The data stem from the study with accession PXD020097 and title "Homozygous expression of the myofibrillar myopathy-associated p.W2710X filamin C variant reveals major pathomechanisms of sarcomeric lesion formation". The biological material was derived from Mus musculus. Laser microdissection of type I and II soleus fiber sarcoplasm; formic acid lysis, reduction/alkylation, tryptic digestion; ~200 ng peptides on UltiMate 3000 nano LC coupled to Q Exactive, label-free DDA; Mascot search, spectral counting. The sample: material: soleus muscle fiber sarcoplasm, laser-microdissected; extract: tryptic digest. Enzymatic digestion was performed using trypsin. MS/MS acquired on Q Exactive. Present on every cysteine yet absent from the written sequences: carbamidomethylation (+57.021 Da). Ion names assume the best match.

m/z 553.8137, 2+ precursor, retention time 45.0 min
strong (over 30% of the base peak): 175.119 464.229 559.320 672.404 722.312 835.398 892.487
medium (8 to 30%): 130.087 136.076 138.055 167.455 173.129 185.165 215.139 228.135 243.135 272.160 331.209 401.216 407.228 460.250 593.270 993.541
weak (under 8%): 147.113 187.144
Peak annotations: {"Imm-Y": 136.076, "y1": 175.119, "a2": 187.144, "b2": 215.139, "b3": 272.160, "y2": 331.209, "y3": 460.250, "y4": 559.320, "y5": 672.404, "y7": 892.487, "y8": 993.541}
Suggested sequence: LTGYIVEK(fo)R, very low; alternatively ITGYLVEK(fo)R, very low; alternatively ITGYIVEK(fo)R, very low
Neutral mass: 1105.613 Da